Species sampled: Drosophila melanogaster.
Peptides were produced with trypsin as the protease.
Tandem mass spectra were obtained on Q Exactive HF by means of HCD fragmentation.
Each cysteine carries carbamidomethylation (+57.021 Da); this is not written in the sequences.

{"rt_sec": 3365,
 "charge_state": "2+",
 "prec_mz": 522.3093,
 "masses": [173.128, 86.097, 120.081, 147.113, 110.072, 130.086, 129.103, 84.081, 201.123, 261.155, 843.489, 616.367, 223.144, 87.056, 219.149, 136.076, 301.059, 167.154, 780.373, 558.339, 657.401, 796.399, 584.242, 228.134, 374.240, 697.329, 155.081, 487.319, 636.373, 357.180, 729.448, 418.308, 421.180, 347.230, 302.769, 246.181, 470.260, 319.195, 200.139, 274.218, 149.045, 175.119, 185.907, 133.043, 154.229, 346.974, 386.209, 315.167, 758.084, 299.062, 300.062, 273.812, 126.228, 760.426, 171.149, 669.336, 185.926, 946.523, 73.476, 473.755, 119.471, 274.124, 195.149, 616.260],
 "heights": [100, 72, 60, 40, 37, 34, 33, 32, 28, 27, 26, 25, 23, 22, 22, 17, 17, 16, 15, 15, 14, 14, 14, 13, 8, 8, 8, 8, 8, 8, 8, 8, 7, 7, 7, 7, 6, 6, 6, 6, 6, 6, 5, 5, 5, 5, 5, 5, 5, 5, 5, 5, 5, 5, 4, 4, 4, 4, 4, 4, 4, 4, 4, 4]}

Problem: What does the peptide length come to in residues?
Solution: A total of 10 residues.

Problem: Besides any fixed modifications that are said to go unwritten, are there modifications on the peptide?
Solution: No, nothing to report.

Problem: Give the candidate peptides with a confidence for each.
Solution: SLNIELIGGK (high, 99%)

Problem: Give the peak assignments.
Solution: [(84.081, "immonium K-NH3"), (86.097, "immonium L/I"), (87.056, "immonium N"), (129.103, "y1-H2O"), (130.086, "y1-NH3"), (147.113, "y1"), (173.128, "a2"), (200.139, "int LN-CO"), (201.123, "b2"), (228.134, "int LN"), (261.155, "y3"), (315.167, "b3"), (374.240, "y4"), (470.260, "int LNIE"), (487.319, "y5"), (616.367, "y6"), (729.448, "y7"), (843.489, "y8")]

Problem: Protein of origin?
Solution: GH20802p (Dmel\CG2233, Q9W3L4), residues 300 to 309.

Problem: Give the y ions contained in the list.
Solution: y1, y3, y4, y5, y6, y7 and y8.